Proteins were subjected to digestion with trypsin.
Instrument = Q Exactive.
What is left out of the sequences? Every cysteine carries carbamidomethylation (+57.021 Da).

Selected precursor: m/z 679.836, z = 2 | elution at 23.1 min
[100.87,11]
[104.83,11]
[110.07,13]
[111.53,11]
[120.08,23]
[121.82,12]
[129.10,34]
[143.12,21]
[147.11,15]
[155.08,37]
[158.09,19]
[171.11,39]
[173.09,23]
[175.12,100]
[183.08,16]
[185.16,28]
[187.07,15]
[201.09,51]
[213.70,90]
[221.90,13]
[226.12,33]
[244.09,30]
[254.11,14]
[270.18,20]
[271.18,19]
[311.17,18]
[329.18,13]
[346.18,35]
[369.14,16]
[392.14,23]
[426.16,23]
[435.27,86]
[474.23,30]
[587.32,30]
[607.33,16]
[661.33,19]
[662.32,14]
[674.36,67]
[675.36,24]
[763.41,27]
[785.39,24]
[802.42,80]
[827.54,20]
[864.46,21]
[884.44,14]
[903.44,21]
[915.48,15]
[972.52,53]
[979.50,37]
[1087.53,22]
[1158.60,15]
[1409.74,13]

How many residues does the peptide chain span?
Its length is 13 residues.

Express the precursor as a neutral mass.
The value is 1357.657 Da, the product of (m/z − 1.00728) and 2.

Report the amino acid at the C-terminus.
R, arginine.

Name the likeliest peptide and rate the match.
EAADGIQSLQGNR (prob. 0.99)

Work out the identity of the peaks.
y1 (175.12), y3 (346.18), y4 (474.23), y5 (587.32), y6 (674.36), y7 (802.42), y9 (972.52), y10 (1087.53), y11 (1158.60), b2 (201.09), y1-NH3 (158.09), y7-NH3 (785.39), b2-H2O (183.08), b3-H2O (254.11), b4-H2O (369.14), b5-H2O (426.16), a2 (173.09), internal GI-CO (143.12), internal GI (171.11), internal AD (187.07), internal IQS-H2O (311.17), internal IQS (329.18)